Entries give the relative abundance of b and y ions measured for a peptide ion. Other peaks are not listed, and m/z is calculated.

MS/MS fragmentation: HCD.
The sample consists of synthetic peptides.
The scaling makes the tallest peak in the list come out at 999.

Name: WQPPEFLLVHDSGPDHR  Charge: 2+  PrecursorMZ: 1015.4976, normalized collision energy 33
175.119/186 = y(1)
312.178/999 = y(2)
315.145/168 = b(2)
524.258/26 = y(4)
581.279/36 = y(5)
668.311/283 = y(6)
696.855/22 = y(12)++
783.338/129 = y(7)
809.902/216 = y(14)++
858.429/835 = y(15)++
920.397/317 = y(8)
1019.465/180 = y(9)
1132.549/181 = y(10)
1245.633/82 = y(11)
1392.702/56 = y(12)
1521.745/20 = y(13)
1618.797/162 = y(14)
1715.850/174 = y(15)

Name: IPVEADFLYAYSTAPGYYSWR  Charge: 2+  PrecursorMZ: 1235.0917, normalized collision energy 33
175.119/321 = y(1)
211.144/369 = b(2)
310.213/130 = b(3)
361.198/24 = y(2)
439.255/200 = b(4)
448.230/141 = y(3)
510.292/95 = b(5)
594.278/19 = y(10)++
611.294/135 = y(4)
625.319/335 = b(6)
772.388/372 = b(7)
774.357/62 = y(5)
831.378/47 = y(6)
885.472/84 = b(8)
928.431/999 = y(7)
999.468/368 = y(8)
1048.535/37 = b(9)
1100.516/275 = y(9)
1119.572/30 = b(10)
1187.548/703 = y(10)
1350.611/767 = y(11)
1421.648/862 = y(12)
1584.712/902 = y(13)
1638.805/24 = b(15)
1697.796/336 = y(14)
1844.864/190 = y(15)
1959.891/120 = y(16)

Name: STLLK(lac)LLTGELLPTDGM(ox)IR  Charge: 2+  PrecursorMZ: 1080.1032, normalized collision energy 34
175.119/999 = y(1)
288.203/267 = y(2)
302.171/387 = b(3)
415.255/365 = b(4)
492.260/510 = y(4)
615.371/197 = b(5)
805.387/827 = y(7)
918.471/342 = y(8)
1160.598/191 = y(10)
1217.620/344 = y(11)
1318.667/471 = y(12)
1431.751/484 = y(13)

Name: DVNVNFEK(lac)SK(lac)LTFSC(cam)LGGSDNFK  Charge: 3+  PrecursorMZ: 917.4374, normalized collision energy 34
147.113/470 = y(1)
215.103/379 = b(2)
294.181/226 = y(2)
329.146/999 = b(3)
408.224/215 = y(3)
428.214/233 = b(4)
523.251/186 = y(4)
667.305/245 = y(6)
724.326/850 = y(7)
837.410/314 = y(8)
866.914/148 = y(15)++
1018.484/135 = b(8)
1305.632/151 = b(10)

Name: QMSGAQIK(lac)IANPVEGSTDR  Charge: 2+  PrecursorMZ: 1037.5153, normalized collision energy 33
175.119/311 = y(1)
260.106/72 = b(2)
290.146/37 = y(2)
347.138/81 = b(3)
391.194/43 = y(3)
475.197/138 = b(5)
478.226/56 = y(4)
535.247/390 = y(5)
603.255/38 = b(6)
664.290/203 = y(6)
716.340/100 = b(7)
763.358/22 = y(7)
860.411/836 = y(8)
916.456/59 = b(8)
973.486/28 = y(18)++
974.454/488 = y(9)
1045.491/999 = y(10)
1158.575/745 = y(11)
1358.691/963 = y(12)
1471.775/420 = y(13)
1599.834/165 = y(14)
1670.871/38 = y(15)
1727.892/104 = y(16)
1814.924/130 = y(17)

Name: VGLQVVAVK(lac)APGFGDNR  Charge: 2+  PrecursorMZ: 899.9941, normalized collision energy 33
157.097/40 = b(2)
175.119/246 = y(1)
270.181/209 = b(3)
289.162/603 = y(2)
398.240/220 = b(4)
461.210/85 = y(4)
497.308/153 = b(5)
608.279/36 = y(5)
665.300/70 = y(6)
667.414/55 = b(7)
762.353/956 = y(7)
833.390/659 = y(8)
1033.506/893 = y(9)
1132.575/657 = y(10)
1203.612/999 = y(11)
1302.680/820 = y(12)
1401.749/239 = y(13)

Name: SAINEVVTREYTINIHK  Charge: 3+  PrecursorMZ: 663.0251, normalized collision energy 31
147.113/903 = y(1)
159.076/727 = b(2)
284.172/688 = y(2)
386.203/920 = b(4)
397.256/151 = y(3)
511.299/166 = y(4)
515.246/43 = b(5)
587.322/100 = y(9)++
624.383/21 = y(5)
631.822/45 = b(11)++
637.846/313 = y(10)++
725.430/115 = y(6)
736.915/386 = y(12)++
801.436/370 = y(13)++
852.452/26 = b(15)++
858.457/999 = y(14)++
888.494/7 = y(7)
914.999/440 = y(15)++
1017.536/25 = y(8)
1099.574/20 = b(10)

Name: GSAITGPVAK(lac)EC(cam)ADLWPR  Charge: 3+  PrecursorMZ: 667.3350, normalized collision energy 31
145.061/112 = b(2)
175.119/410 = y(1)
216.098/458 = b(3)
272.172/999 = y(2)
286.171/12 = y(4)++
329.182/23 = b(4)
430.230/226 = b(5)
458.251/314 = y(3)
487.251/66 = b(6)
571.335/441 = y(4)
659.316/14 = y(10)++
686.362/196 = y(5)
754.409/117 = b(9)
757.399/620 = y(6)
864.917/38 = b(16)++
913.443/53 = b(17)++
954.525/118 = b(10)
1246.589/13 = y(9)

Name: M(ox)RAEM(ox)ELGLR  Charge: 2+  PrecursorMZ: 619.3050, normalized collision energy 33
175.119/999 = y(1)
288.203/201 = y(2)
304.144/84 = b(2)
345.224/209 = y(3)
458.309/747 = y(4)
504.223/180 = b(4)
545.787/97 = y(9)++
734.387/697 = y(6)
780.302/216 = b(6)
893.386/67 = b(7)
934.466/297 = y(8)
950.407/116 = b(8)
1063.491/62 = b(9)

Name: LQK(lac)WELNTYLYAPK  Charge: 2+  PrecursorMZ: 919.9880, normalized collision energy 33
147.113/200 = y(1)
242.150/516 = b(2)
244.166/999 = y(2)
315.203/378 = y(3)
442.266/842 = b(3)
478.266/326 = y(4)
591.350/197 = y(5)
628.345/56 = b(4)
699.359/21 = y(11)++
754.413/137 = y(6)
757.388/92 = b(5)
799.417/28 = y(12)++
855.461/150 = y(7)
969.504/346 = y(8)
1082.588/405 = y(9)
1211.631/506 = y(10)
1397.710/471 = y(11)
1597.826/246 = y(12)

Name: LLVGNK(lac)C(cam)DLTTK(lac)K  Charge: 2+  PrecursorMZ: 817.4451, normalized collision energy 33
147.113/173 = y(1)
227.175/999 = b(2)
326.244/44 = b(3)
347.229/353 = y(2)
383.265/28 = b(4)
389.221/9 = y(6)++
448.277/327 = y(3)
497.308/34 = b(5)
549.324/411 = y(4)
654.827/38 = y(10)++
662.408/242 = y(5)
697.424/31 = b(6)
777.435/265 = y(6)
1308.646/173 = y(10)

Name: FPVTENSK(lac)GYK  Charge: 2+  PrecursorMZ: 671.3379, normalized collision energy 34
147.113/136 = y(1)
245.128/363 = b(2)
310.176/35 = y(2)
344.197/66 = b(3)
367.198/135 = y(3)
567.314/67 = y(4)
597.804/337 = y(10)++
654.346/67 = y(5)
768.389/188 = y(6)
897.431/232 = y(7)
998.479/999 = y(8)
1097.547/566 = y(9)
1194.600/128 = y(10)

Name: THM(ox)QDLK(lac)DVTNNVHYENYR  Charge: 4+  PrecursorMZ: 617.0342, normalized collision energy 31
175.119/289 = y(1)
239.114/269 = b(2)
257.608/19 = b(4)++
315.121/122 = b(5)++
338.182/54 = y(2)
386.149/207 = b(3)
437.202/64 = y(10)+++
441.199/239 = y(6)++
452.225/89 = y(3)
470.225/14 = y(11)+++
490.733/62 = y(7)++
514.208/152 = b(4)
529.235/48 = b(8)++
575.273/221 = y(13)+++
581.268/140 = y(4)
604.776/200 = y(9)++
629.235/648 = b(5)
655.300/602 = y(10)++
704.834/186 = y(11)++
742.319/201 = b(6)
743.336/274 = b(12)++
744.331/408 = y(5)
762.347/999 = y(12)++
862.405/211 = y(13)++
881.390/557 = y(6)
980.458/297 = y(7)
1007.452/85 = b(16)++
1057.462/140 = b(8)
1094.501/82 = y(8)
1208.544/128 = y(9)
1309.592/19 = y(10)